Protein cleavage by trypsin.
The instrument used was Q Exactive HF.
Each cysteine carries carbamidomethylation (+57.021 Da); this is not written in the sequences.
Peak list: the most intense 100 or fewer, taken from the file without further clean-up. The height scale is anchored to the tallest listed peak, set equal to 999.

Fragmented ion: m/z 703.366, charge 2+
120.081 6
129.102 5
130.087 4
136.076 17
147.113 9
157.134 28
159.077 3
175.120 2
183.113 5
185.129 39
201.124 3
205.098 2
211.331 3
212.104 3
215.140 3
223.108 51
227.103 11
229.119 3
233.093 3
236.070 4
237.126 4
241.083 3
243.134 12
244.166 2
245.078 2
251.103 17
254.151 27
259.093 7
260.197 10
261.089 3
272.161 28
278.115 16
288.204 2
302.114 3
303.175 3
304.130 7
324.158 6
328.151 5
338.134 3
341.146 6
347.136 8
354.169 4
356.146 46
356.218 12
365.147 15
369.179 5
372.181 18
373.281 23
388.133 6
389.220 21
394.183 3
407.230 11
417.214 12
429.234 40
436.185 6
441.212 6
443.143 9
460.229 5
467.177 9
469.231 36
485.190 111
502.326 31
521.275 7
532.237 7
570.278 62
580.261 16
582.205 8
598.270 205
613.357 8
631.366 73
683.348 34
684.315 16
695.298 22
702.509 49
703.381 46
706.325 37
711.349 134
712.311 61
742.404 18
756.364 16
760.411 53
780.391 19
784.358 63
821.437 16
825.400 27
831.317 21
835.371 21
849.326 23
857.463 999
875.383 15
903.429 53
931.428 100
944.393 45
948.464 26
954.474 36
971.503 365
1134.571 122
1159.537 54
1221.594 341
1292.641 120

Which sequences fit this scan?
LASYNPEEELIK
ID confidence: high
Competing matches: nothing close

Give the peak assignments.
- 129.10: y1-H2O
- 130.09: y1-NH3
- 136.08: imm. Y
- 147.11: y1
- 157.13: a2
- 159.08: int(AS)
- 185.13: b2
- 212.10: int(NP)
- 215.14: int(EL-CO)
- 223.11: int(SY-CO)
- 227.10: int(PE)
- 233.09: int(SY-H2O)
- 241.08: int(EE-H2O)
- 243.13: int(EL)
- 244.17: a3
- 251.10: int(SY)
- 254.15: b3-H2O
- 259.09: int(EE)
- 260.20: y2
- 272.16: b3
- 278.12: int(YN)
- 338.13: int(PEE-H2O)
- 341.15: int(NPE)
- 347.14: int(SYN-H2O)
- 356.15: int(PEE)
- 356.22: int(ELI)
- 365.15: int(SYN)
- 373.28: y3
- 388.13: int(EEE)
- 417.21: b4-H2O
- 429.23: y7 2+
- 436.19: int(ASYN)
- 485.19: int(PEEE)
- 502.33: y4
- 532.24: b5-NH3
- 598.27: int(PEEEL)
- 613.36: y5-H2O
- 631.37: y5
- 742.40: y6-H2O
- 760.41: y6
- 857.46: y7
- 954.47: y8-NH3
- 971.50: y8
- 1134.57: y9
- 1221.59: y10
- 1292.64: y11

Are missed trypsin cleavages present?
No.

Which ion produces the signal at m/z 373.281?
The identity of the m/z 373.281 peak is y3: the last 3 residues (LIK), charge 1+.